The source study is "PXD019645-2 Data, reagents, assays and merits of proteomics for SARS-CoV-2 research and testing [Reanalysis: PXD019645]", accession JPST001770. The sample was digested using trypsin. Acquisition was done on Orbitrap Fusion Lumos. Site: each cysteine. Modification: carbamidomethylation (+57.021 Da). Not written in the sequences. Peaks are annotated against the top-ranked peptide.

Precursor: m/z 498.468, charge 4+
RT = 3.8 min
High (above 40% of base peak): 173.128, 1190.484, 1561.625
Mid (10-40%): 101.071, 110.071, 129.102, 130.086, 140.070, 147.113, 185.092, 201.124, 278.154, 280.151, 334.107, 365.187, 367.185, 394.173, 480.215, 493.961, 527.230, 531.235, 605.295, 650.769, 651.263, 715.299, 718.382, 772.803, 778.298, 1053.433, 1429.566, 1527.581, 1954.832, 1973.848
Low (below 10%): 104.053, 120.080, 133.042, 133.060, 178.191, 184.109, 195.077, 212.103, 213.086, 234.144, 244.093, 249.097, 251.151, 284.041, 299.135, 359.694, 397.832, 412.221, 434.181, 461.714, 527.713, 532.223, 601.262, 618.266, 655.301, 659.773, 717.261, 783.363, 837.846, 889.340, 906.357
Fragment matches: 1561.625 [y12], 173.128 [internal SL-CO], 1190.484 [y9], 129.102 [y1-H2O], 394.173 [y3], 110.071 [immonium H], 147.113 [y1], 1429.566 [y11-NH3], 201.124 [internal SL], 493.961 [precursor-H2O++++], 778.298 [y6], 651.263 [y10-NH3++], 531.235 [y4], 650.769 [y10-H2O++], 1053.433 [y8], 101.071 [a1], 130.086 [y1-NH3], 772.803 [y12-NH3++], 906.357 [y7], 412.221 [b4-H2O], 618.266 [y5], 234.144 [y2], 212.103 [b2-H2O], 244.093 [internal DQ], 133.042 [immonium C(cam)], 783.363 [b7-H2O], 655.301 [b6-H2O], 213.086 [b2-NH3], 659.773 [y10++], 299.135 [b3-H2O], 120.080 [immonium F]
Ranked matches:
#1 QTSLDQQHFQCSHCSK - firm
Cleavages seen: 11 of 15
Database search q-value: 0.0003
Observed mass: 1989.843 Da